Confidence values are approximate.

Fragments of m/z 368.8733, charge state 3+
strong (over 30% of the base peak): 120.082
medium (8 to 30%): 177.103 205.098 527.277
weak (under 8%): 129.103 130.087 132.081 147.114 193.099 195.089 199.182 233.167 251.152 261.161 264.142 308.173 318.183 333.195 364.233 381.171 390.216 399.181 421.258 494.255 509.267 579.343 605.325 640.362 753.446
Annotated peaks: 147.114 -> y1 | 333.195 -> y2 | 390.216 -> y3 | 527.277 -> y4 | 264.142 -> y4++ | 640.362 -> y5 | 753.446 -> y6 | 205.098 -> b2 | 129.103 -> y1-H2O | 130.087 -> y1-NH3 | 509.267 -> y4-H2O | 177.103 -> a2 | 195.089 -> int(HG) | 233.167 -> int(FL-CO) | 251.152 -> int(LH) | 261.161 -> int(FL) | 308.173 -> int(LHG) | 318.183 -> int(GFL) | 381.171 -> int(HGW) | 421.258 -> int(LLHG) | 494.255 -> int(LHGW) | 120.082 -> imm F
Sequences that fit:
  FGFLLHGWK 99%
PTMs: none; Error: +5.8 ppm; Intensity explained: 95%; Backbone bonds with an ion: 7 of 8; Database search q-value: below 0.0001; Neutral mass: 1103.598 Da; Residues the ladder does not order: F1-G2

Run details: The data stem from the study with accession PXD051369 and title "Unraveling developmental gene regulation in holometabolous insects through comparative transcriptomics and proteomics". Species sampled: Bombyx mori. Sample conditions: material: whole animal; time: egg, freshly laid (white); stage: egg. The protein sample was treated with trypsin for digestion. Spectra were recorded on Orbitrap Exploris 480 using HCD fragmentation.